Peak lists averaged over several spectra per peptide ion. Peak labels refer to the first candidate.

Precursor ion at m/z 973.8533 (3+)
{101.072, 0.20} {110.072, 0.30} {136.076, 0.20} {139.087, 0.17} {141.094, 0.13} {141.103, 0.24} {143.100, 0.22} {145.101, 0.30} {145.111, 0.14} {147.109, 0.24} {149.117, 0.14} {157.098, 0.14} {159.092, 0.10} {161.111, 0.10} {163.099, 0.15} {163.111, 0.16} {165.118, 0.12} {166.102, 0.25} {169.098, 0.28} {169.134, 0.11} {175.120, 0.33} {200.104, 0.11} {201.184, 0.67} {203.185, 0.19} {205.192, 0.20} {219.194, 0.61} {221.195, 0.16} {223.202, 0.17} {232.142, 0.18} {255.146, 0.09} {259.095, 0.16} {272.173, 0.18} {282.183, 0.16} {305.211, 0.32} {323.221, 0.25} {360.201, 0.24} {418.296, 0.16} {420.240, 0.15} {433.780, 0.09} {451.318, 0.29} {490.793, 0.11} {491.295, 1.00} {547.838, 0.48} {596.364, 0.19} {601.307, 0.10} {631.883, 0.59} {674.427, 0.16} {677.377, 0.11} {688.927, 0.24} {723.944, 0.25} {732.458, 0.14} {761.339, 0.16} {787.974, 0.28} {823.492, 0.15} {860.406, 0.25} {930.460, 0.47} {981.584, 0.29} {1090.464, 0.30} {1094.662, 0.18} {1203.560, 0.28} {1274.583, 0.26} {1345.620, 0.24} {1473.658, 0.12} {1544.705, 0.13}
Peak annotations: y1+ +R 175.12; y2+ +P 272.17; y6+ 601.31; y7+ +C[+57.0215] 761.34; y8+ +V 860.41; y10+ +DD 1090.46; y12+ +AL 1274.58; y13+ +A 1345.62; y15+ +AQ 1544.71; b2++ +[+304.2054]-K[+304.2054]E 433.78; b3+ +D 981.58; b3++ 491.30; b4+ +I 1094.66; b4++ 547.84; b5++ +P 596.36; b6++ +A 631.88; b8++ +LA 723.94; b9++ +Q 787.97; b10++ +A 823.49; y2-NH3+ 255.15; internal IPA 282.18; imm. Q 101.07; whole tag 305.21
Call: [+304.2054]-K[+304.2054]EDIPALAQAALDDVC[+57.0215]TGGNPR
Conf.: secure
Alternatives: nothing close
PTMs: an iTRAQ 8-plex tag on the N-terminus, an iTRAQ 8-plex tag on K1 and carbamidomethylation on C16; Chemical formula: C110[13C]14H207N35[15N]2O41S; Calculated monoisotopic mass: 2918.5381 Da; Explained intensity: 42%; Bond coverage: 15 of 21; Protein's organism: Escherichia coli

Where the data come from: The sample comes from Escherichia coli. Method used for fragmentation: HCD.